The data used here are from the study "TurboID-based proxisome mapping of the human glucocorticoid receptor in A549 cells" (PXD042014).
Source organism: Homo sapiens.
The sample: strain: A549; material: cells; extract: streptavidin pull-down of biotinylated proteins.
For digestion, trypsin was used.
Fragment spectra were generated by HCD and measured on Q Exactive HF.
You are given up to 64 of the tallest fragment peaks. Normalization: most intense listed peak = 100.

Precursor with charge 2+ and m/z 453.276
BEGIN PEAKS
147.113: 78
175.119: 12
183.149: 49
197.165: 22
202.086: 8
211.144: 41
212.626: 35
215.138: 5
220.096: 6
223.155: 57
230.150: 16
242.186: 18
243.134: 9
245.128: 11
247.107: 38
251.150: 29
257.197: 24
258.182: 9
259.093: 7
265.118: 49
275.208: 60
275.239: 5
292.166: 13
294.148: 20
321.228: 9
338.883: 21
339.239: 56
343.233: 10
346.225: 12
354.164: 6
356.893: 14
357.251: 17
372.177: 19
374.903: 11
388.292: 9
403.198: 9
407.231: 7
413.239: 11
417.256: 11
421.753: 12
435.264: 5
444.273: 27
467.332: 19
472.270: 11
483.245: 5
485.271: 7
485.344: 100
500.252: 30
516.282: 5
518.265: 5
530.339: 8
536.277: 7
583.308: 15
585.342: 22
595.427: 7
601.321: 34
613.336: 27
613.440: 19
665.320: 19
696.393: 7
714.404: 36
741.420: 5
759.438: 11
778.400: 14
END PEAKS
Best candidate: EYKPIKK
ID confidence: 99%
Explained intensity: 41%
Protein: Pyruvate carboxylase, mitochondrial (PC, P11498)
Protein positions: 33-39
Protein's organism: Homo sapiens
Order taken from the database: E1-Y2
Labelled peaks:
mz,ion
147.113,y1
275.208,y2
388.292,y3
485.344,y4
613.440,y5
518.265,b4
759.438,b6
257.197,y2-H2O
258.182,y2-NH3
467.332,y4-H2O
403.198,b3-H2O
500.252,b4-H2O
613.336,b5-H2O
265.118,a2
444.273,prec-H2O++
339.239,int KPI